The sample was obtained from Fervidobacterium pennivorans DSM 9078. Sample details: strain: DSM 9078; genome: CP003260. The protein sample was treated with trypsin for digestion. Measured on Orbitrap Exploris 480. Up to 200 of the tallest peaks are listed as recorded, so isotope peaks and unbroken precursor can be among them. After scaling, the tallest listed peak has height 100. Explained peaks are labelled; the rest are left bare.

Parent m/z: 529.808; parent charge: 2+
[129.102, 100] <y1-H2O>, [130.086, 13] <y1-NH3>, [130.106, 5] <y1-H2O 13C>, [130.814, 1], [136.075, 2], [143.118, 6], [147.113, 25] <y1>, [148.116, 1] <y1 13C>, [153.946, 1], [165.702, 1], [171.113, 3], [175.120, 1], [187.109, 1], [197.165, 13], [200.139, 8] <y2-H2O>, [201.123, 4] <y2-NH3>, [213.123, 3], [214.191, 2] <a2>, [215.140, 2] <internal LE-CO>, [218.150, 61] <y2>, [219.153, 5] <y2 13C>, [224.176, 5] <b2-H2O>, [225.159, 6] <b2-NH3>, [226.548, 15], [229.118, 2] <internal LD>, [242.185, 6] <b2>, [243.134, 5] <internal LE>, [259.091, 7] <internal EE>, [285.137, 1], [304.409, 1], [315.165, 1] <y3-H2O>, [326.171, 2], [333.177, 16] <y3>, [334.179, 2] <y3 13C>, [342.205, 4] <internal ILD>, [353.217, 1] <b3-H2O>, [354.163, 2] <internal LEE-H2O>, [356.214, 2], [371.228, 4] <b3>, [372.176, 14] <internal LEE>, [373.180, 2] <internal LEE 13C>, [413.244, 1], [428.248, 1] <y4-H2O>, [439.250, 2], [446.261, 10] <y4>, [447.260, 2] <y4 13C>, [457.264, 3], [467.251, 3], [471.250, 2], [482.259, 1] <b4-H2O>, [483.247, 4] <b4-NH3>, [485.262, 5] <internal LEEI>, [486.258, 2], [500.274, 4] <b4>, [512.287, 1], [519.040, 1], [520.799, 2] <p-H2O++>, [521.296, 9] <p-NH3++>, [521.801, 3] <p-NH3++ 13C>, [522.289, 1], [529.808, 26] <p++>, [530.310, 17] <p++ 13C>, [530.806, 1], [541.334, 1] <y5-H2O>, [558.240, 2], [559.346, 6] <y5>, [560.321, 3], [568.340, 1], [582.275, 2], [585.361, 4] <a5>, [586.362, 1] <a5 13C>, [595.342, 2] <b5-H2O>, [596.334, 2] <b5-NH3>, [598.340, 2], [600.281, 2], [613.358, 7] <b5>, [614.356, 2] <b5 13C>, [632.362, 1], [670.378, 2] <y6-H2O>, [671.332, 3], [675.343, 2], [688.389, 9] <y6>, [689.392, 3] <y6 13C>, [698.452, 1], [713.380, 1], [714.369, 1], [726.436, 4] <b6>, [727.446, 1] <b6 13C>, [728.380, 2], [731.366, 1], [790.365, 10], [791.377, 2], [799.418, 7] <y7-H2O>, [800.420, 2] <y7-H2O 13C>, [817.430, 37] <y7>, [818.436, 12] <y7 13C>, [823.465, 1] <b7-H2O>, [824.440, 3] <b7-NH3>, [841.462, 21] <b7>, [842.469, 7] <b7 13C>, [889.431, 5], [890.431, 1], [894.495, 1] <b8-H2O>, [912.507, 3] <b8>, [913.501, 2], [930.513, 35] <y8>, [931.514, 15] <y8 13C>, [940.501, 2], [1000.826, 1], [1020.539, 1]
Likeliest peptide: KLEEILDAK, probability 99%
Modifications: none; Matched intensity: 83%; Bonds covered: 8 of 8; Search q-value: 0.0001; From protein: Protein-export membrane protein SecF (secF, H9UE73); Protein positions: 114-122; Protein's organism: Fervidobacterium pennivorans; Observed mass: 1057.601 Da